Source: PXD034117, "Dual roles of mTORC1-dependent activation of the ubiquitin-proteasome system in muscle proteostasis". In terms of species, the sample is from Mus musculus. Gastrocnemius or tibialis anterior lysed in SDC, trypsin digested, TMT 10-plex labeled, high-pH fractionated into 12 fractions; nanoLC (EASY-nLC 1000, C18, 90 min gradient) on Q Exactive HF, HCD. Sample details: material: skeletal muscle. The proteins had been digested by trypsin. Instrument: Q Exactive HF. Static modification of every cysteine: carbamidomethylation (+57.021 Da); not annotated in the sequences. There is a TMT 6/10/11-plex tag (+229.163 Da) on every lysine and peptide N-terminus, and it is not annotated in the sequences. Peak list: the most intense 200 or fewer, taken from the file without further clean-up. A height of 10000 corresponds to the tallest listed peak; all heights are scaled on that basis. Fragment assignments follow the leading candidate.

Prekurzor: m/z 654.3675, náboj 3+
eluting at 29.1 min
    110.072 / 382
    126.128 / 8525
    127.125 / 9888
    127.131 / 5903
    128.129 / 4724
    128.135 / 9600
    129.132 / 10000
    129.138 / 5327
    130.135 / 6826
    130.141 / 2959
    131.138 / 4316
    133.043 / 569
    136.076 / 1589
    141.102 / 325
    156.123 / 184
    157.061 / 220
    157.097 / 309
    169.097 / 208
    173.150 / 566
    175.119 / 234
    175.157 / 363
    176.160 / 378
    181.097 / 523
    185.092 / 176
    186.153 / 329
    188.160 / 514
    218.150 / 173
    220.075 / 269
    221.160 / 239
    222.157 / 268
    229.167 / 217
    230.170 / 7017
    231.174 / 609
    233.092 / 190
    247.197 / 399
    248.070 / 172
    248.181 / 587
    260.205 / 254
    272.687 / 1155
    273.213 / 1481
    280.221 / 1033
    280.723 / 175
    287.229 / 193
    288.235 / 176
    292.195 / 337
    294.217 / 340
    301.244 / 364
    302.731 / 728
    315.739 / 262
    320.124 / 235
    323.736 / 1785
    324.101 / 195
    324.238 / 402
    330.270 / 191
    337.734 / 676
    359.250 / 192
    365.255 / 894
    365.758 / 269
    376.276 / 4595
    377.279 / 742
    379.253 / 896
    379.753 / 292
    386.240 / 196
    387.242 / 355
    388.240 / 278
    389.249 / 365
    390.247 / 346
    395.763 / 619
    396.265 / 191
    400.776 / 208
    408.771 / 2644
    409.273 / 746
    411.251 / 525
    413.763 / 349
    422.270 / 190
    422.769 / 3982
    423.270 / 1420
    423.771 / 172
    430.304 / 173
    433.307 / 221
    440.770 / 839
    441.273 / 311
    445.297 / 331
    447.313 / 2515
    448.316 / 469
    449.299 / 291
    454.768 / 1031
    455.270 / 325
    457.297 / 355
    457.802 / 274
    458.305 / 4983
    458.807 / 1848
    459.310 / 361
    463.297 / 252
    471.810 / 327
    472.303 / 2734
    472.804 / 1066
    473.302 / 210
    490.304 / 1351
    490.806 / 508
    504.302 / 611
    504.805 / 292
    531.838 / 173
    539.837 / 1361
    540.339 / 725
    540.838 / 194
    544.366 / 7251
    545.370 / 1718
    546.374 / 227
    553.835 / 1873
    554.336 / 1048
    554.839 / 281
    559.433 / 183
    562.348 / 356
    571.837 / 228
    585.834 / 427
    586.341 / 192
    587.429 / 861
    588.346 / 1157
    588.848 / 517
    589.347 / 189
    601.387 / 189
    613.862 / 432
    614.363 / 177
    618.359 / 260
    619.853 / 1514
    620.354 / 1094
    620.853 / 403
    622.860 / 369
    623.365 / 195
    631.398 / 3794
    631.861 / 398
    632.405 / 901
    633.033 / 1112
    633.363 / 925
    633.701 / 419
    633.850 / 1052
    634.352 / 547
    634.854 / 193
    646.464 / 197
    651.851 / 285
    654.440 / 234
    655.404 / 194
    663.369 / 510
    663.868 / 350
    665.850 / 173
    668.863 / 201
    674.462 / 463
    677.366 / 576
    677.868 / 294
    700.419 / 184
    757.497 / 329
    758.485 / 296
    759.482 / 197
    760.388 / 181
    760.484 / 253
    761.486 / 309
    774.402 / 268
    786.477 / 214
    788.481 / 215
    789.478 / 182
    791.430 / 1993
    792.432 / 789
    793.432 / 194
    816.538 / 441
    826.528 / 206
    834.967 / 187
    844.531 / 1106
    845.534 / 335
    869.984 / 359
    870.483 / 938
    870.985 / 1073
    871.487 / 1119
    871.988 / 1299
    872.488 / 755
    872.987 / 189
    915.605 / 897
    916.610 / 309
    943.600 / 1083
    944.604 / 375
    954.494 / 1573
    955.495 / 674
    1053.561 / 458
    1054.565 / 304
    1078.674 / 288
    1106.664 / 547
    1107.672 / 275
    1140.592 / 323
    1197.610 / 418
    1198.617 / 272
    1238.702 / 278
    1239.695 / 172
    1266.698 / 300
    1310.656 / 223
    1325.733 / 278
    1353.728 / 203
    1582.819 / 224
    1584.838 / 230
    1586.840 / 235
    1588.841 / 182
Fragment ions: 126.128 reporter ion | 127.125 reporter ion | 127.131 reporter ion | 128.129 reporter ion | 128.135 reporter ion | 129.132 reporter ion | 129.138 reporter ion | 130.135 reporter ion | 130.141 reporter ion | 131.138 reporter ion | 133.043 immonium C(cam) | 136.076 immonium Y | 230.170 cleaved tag | 231.174 cleaved tag M+1 | 272.687 y3++ | 294.217 b1++ | 337.734 b2++ | 359.250 y1-NH3 | 376.276 y1 | 377.279 y1 M+1 | 411.251 b3++ | 447.313 y2 | 448.316 y2 M+1 | 454.768 b4++ | 455.270 b4++ M+1 | 504.302 b5++ | 504.805 b5++ M+1 | 544.366 y3 | 545.370 y3 M+1 | 546.374 y3 M+2 | 559.433 a1 | 585.834 b6++ | 586.341 b6++ M+1 | 587.429 b1 | 631.398 y4 | 632.405 y4 M+1 | 633.033 p-CH4SO+++ | 633.363 p-CH4SO+++ M+1 | 633.701 p-CH4SO+++ M+2 | 646.464 a2 | 665.850 b7++ | 674.462 b2 | 757.497 b3-CH4SO | 774.402 y5-NH3 | 791.430 y5 | 792.432 y5 M+1 | 793.432 y5 M+2 | 844.531 b4-CH4SO | 845.534 b4-CH4SO M+1 | 943.600 b5-CH4SO | 944.604 b5-CH4SO M+1 | 954.494 y6 | 955.495 y6 M+1 | 1053.561 y7 | 1054.565 y7 M+1 | 1106.664 b6-CH4SO | 1107.672 b6-CH4SO M+1 | 1140.592 y8 | 1266.698 b7-CH4SO | 1310.656 y10-CH4SO | 1353.728 b8-CH4SO
Proposed peptide: KSM[Oxidation]SVYCSPAK - firm
PTMs: oxidation on M3 | Molecular formula: C77[13C]12H148N17[15N]3O24S2 | Theoretical neutral mass: 1960.0730 Da | Precursor mass error: +3.9 ppm | Intensity explained: 62% | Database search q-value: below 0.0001 | Taxon: Mus musculus | Observed mass: 1960.081 Da